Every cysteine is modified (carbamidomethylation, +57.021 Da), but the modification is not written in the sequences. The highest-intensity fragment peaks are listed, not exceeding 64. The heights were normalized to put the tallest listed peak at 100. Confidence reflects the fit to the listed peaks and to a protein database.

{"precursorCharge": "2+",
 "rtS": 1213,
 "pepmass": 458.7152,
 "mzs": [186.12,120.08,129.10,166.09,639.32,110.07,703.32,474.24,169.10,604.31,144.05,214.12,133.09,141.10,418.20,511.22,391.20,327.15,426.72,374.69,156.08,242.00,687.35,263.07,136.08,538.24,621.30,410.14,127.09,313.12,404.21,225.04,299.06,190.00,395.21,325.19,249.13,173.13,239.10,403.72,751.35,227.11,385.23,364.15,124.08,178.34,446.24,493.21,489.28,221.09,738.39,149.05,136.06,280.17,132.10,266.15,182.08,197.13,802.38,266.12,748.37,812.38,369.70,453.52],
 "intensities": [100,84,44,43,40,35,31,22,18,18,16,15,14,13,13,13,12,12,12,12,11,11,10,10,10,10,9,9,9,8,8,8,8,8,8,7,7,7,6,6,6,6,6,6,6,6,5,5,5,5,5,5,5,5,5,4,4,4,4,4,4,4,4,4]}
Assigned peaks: 166.09 (y1 +F), 313.12 (y2 +M(ox)), 703.32 (y5 +KFD), 802.38 (y6 +V), 214.12 (b2 +NV), 489.28 (b4 +KF), 604.31 (b5 +D), 751.35 (b6 +M(ox)), 249.13 (y2-64), 364.15 (y3-64), 410.14 (y3-18), 511.22 (y4-64), 639.32 (y5-64), 738.39 (y6-64), 325.19 (b3-17), 687.35 (b6-64), 186.12 (a2), 426.72 (p-64^2), 391.20 (internal KFD), 538.24 (internal KFDM(ox)), 120.08 (imm. F)
Peptide: NVKFDM(ox)F, probability 99%
Formula: C42H61N9O12S | Calculated mass: 915.4160 Da | Error: -0.2 ppm | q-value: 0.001 | Protein: Phospholipid hydroperoxide glutathione peroxidase GPX4 (GPX4, P36969) | Protein positions: 124-130 | Taxon: Homo sapiens | Stretches of unproven order: K3-F4

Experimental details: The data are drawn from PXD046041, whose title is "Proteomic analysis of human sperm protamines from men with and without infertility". The sample material stems from Homo sapiens. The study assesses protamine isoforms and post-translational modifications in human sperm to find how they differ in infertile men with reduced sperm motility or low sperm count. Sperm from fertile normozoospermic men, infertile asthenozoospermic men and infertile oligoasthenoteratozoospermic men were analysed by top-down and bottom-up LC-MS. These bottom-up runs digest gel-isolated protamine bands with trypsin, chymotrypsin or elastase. Digested with chymotrypsin. For these measurements the instrument was Orbitrap Fusion Lumos.